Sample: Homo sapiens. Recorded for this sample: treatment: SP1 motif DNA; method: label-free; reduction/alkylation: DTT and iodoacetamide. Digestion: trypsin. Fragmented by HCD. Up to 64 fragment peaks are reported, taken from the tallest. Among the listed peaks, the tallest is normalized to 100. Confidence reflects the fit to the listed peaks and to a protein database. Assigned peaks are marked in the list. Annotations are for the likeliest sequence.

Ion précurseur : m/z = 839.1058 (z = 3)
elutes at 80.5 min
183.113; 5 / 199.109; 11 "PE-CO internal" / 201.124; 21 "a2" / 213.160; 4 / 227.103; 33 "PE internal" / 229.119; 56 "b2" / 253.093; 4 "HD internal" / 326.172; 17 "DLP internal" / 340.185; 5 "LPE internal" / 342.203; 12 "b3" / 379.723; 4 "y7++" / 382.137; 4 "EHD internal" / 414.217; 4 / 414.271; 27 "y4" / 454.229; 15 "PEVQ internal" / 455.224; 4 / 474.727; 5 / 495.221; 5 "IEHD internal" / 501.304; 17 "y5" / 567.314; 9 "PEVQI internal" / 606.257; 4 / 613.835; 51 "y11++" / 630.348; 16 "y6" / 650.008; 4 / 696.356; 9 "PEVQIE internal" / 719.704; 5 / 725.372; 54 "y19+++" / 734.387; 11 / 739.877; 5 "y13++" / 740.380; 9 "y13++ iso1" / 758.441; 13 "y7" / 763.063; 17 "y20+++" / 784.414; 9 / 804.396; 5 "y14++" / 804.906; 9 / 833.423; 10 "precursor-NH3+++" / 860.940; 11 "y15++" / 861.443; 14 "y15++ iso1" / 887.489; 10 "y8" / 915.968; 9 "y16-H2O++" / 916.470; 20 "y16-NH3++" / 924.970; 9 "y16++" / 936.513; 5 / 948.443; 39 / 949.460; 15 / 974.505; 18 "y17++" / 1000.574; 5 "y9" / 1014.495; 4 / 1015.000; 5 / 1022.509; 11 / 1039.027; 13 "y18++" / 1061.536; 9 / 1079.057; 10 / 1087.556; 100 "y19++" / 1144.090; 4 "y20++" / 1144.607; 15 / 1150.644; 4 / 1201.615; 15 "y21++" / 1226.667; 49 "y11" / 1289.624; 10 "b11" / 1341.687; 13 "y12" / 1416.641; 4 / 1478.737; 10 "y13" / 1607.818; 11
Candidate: IDLPEVQIEHDPELEKESPGLK
P(correct): 99%
Lower-ranked matches: -
Modified residues: none; Chemical formula: C111H179N27O39; Precursor mass error: +4.1 ppm; Share of listed intensity explained: 79%; Bonds covered: 17 of 21; Protein's organism: Homo sapiens; Precursor neutral mass: 2514.296 Da; Order not fixed by the main ion series: P12-E13, P19-K22